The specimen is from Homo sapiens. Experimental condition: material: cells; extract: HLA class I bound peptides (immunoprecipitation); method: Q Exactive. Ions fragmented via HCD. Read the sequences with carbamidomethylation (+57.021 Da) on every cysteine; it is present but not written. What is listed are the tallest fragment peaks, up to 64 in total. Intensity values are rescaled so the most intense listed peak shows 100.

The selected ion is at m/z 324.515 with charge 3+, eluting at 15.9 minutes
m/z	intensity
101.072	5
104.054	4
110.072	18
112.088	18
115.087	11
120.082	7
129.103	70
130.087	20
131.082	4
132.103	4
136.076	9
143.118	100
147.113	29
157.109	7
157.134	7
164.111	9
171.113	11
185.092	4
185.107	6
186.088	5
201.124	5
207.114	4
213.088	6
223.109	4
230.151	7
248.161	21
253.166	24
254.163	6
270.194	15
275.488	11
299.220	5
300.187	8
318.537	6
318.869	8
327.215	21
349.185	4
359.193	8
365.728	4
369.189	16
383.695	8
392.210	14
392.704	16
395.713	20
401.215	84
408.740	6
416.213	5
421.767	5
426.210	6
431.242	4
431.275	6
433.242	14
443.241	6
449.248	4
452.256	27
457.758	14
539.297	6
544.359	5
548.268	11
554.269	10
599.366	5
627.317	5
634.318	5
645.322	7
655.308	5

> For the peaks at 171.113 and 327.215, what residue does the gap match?
The interval measures 156.102 and matches arginine (R), residue mass 156.101.

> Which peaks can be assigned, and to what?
{"147.11": "y1", "248.16": "y2", "433.24": "y4", "548.27": "y5", "645.32": "y6", "401.22": "y7^2", "457.76": "y8^2", "171.11": "b2", "327.22": "b3", "164.11": "b3^2", "539.30": "b5", "129.10": "y1-H2O", "130.09": "y1-NH3", "230.15": "y2-H2O", "359.19": "y3-NH3", "416.21": "y4-NH3", "627.32": "y6-H2O", "392.21": "y7-H2O^2", "392.70": "y7-NH3^2", "449.25": "y8-NH3^2", "143.12": "a2", "299.22": "a3", "185.09": "int(PN(+0.98)-CO)", "186.09": "int(GQ)", "213.09": "int(PN(+0.98))", "254.16": "int(RP)", "270.19": "int(LR)", "369.19": "int(RPN(+0.98))", "426.21": "int(RPN(+0.98)G)", "101.07": "imm. Q", "112.09": "imm. R-NH3"}

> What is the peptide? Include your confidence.
GLRPN(+0.98)GQTK [99%]

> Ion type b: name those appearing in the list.
b2, b3 and b5.

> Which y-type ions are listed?
y1, y2, y4, y5, y6, y7 and y8.